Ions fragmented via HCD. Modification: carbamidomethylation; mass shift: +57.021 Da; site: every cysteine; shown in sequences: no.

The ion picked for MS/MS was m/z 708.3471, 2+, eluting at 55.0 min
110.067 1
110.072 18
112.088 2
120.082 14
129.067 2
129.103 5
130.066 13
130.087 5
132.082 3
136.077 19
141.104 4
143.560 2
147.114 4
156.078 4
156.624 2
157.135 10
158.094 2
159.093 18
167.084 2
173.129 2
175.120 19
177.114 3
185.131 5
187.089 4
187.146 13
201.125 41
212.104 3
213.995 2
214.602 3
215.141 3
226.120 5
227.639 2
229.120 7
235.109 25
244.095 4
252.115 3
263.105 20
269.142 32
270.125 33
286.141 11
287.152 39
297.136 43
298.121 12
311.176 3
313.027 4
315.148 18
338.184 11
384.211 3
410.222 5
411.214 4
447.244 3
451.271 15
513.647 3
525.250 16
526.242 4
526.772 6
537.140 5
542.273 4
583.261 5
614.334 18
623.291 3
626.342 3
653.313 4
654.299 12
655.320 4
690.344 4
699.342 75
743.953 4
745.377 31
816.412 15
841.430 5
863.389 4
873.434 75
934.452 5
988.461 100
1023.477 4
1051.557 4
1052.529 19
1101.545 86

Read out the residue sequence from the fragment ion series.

Precursor m/z = 708.3471, charge = 2+, neutral mass = 1414.680 Da.

From the C-terminus, the y series, with water plus one proton (19.018) as its origin:
y1 175.120: +156.102 = R
y2 338.184: +163.064 = Y
y3 451.271: +113.087 = L/I
y4 614.334: +163.063 = Y
y5 745.377: +131.043 = M
y6 816.412: +71.035 = A
y7 873.434: +57.022 = G
y8 988.461: +115.027 = D
y9 1101.545: +113.084 = L/I
Final y -> MH+: 314.14 = a gap that may be Q + W (this step gives no order)

That gives (314.14 Da)LDGAMYLYR; these steps do not settle the rest. L stands for leucine or isoleucine, which have the same mass.

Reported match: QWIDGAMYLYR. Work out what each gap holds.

The gap of 314.14 is QW, calculated 314.138.
Its calculated mass is 1414.670 Da, and the precursor gives 1414.680.

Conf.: 99%
Peak assignments:
- immonium R-NH3, 112.088
- int. GA, 129.067
- immonium Y, 136.077
- y1-NH3, 158.094
- immonium W, 159.093
- y1, 175.120
- int. ID-CO, 201.125
- int. ID, 229.120
- int. DGA, 244.095
- int. IDG, 286.141
- a2, 287.152
- b2-H2O, 297.136
- b2-NH3, 298.121
- b2, 315.148
- y2, 338.184
- b3-H2O, 410.222
- y3, 451.271
- b4-H2O, 525.250
- y9-H2O++, 542.273
- y4, 614.334
- b6-H2O, 653.313
- b6-NH3, 654.299
- precursor-H2O++, 699.342
- y5, 745.377
- y6, 816.412
- y7, 873.434
- y8, 988.461
- y9, 1101.545